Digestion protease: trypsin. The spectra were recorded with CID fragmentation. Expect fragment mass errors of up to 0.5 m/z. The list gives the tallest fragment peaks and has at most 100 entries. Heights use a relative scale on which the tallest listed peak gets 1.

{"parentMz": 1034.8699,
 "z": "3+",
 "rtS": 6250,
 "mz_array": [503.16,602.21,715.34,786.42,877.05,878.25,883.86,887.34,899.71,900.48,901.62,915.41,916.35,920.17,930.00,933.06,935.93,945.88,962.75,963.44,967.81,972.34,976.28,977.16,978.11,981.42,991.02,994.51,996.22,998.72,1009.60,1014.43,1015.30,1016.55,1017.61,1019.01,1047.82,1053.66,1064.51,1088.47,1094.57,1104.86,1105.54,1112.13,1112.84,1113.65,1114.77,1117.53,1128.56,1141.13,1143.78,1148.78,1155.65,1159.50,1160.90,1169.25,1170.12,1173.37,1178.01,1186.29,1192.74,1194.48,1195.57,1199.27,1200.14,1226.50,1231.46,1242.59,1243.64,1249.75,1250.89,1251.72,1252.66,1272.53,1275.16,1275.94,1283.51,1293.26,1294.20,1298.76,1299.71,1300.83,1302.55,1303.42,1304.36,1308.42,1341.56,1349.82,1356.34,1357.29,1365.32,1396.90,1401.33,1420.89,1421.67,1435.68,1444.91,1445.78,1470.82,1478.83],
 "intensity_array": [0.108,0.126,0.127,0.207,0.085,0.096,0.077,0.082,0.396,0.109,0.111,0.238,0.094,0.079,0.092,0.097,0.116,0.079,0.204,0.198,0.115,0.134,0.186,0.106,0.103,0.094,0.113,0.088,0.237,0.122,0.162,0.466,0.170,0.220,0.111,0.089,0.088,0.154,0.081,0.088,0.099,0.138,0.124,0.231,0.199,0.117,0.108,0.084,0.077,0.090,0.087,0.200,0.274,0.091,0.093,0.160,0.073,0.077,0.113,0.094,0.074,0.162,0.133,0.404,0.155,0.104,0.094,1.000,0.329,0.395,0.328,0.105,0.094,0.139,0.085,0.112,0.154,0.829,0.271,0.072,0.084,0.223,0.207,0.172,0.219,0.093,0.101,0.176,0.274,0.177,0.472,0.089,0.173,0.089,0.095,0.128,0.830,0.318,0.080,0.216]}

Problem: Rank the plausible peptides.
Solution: {"TLSCLSTSTDAASVVHSTDLVVEAIVENLK": 0.99}

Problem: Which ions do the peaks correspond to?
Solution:
503.16  y4
602.21  y5
715.34  y6
786.42  y7
883.86  y16 2+
915.41  y8
916.35  y8 isotope
933.06  y17 2+
1014.43  y9
1015.30  y9 isotope
1047.82  y20 2+
1094.57  b22 2+
1155.65  y22 2+
1194.48  b24 2+
1199.27  y23 2+
1226.50  y11
1249.75  y24 2+
1293.26  y25 2+
1300.83  b26 2+
1341.56  y12
1349.82  y26 2+
1365.32  b27 2+
1401.33  y27 2+
1444.91  y28 2+
1478.83  b29 2+

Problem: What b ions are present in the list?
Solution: b22, b24, b26, b27 and b29.

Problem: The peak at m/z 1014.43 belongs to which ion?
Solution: The peak at m/z 1014.43 is y9: the last 9 residues (VEAIVENLK), charge 1+.

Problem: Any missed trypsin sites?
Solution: Missed cleavages: none.